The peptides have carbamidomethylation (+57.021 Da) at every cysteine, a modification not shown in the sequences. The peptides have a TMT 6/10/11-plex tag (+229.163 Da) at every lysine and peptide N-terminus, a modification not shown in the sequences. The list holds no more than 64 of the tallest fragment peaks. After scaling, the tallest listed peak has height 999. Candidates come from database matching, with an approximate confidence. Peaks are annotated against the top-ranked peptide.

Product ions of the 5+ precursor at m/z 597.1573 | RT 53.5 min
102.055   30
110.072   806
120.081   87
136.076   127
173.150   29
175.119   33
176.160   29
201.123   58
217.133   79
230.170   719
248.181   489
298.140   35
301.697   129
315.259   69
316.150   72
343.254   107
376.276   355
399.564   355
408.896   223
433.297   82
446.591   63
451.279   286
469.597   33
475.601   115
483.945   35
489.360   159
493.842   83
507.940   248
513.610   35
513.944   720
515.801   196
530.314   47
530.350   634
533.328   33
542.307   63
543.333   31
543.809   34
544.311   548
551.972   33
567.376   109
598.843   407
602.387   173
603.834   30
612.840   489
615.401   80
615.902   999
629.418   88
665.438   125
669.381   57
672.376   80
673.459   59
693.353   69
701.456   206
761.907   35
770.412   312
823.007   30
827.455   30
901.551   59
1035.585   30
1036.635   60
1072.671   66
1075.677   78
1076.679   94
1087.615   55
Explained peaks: immonium E = 102.055, immonium H = 110.072, immonium F = 120.081, int(LS) = 201.123, intact tag = 230.170, int(LSD-18) = 298.140, int(LSD) = 316.150, y1 = 376.276, b7(3+) = 408.896, y2 = 433.297, b8(3+) = 446.591, b4(2+) = 451.279, b9(3+) = 475.601, y5(2+) = 493.842, b10(3+) = 513.944, b5(2+) = 515.801, y3 = 530.350, b6(2+) = 544.311, y6(2+) = 567.376, int(PFK) = 602.387, b7-18(2+) = 603.834, b7(2+) = 612.840, y7(2+) = 615.902, y4 = 629.418, y8(2+) = 665.438, b8(2+) = 669.381, int(VPFK) = 701.456, b10(2+) = 770.412, y11(2+) = 823.007, b4 = 901.551, b6 = 1087.615
Sequences that fit:
1) KAQDEGHLSDIVPFKVPGK, 99%
Chemical formula: C125[13C]16H229N29[15N]4O36 | Error: -0.7 ppm | Share of listed intensity explained: 70% | Backbone bonds with an ion: 15 of 18 | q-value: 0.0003 | Species: Mus musculus | Stretches of unproven order: K1-D4

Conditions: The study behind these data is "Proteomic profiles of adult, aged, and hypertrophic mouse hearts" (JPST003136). The sample is from Mus musculus. Conditions of this sample: strain: C57BL/6J; material: heart left ventricle. The digesting enzyme was trypsin. Instrument: Q Exactive (fragmentation by HCD).